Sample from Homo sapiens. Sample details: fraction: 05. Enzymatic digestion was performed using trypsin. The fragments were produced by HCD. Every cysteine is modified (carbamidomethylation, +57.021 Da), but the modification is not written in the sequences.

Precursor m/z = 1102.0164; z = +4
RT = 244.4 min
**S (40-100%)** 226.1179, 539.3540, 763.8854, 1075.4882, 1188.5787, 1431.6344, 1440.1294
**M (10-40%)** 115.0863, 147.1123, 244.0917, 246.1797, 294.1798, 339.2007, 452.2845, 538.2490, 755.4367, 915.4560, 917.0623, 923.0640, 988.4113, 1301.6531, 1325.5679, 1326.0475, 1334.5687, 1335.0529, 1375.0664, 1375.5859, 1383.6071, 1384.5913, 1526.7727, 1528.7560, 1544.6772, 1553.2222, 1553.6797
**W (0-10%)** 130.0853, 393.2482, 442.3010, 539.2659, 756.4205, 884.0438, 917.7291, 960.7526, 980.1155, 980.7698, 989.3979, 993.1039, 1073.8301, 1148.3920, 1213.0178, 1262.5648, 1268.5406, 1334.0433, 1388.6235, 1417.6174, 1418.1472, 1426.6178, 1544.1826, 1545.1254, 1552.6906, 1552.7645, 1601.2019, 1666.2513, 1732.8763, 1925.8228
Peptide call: QDMGEEAEEEPQKVN[Deamidated]GEVSHVDIDVLPQIICCSEPPVVK - 80% / QDMGEEAEEEPQ[Deamidated]KVNGEVSHVDIDVLPQIICCSEPPVVK - 10%
Positional isomers that this scan does not fully resolve.
Protein: Band 4.1-like protein 2 (EPB41L2, O43491); Protein positions: 836-874; Protein's organism: Homo sapiens
Ion assignments (first sequence): 130.0853 is y1-NH3; 147.1123 is y1; 226.1179 is internal PQ; 244.0917 is b2; 246.1797 is y2; 294.1798 is internal PPV; 339.2007 is internal LPQ; 393.2482 is internal PPVV; 442.3010 is y4; 452.2845 is internal LPQI; 538.2490 is y9^2; 539.3540 is y5; 755.4367 is y7; 763.8854 is y13^2; 915.4560 is y8; 1075.4882 is y9; 1148.3920 is b10; 1188.5787 is y10; 1301.6531 is y11; 1325.5679 is b24-NH3^2; 1375.0664 is b25-NH3^2; 1383.6071 is b25^2; 1431.6344 is b26-NH3^2; 1440.1294 is b26^2; 1526.7727 is y13; 1544.1826 is b28-NH3^2; 1552.6906 is b28^2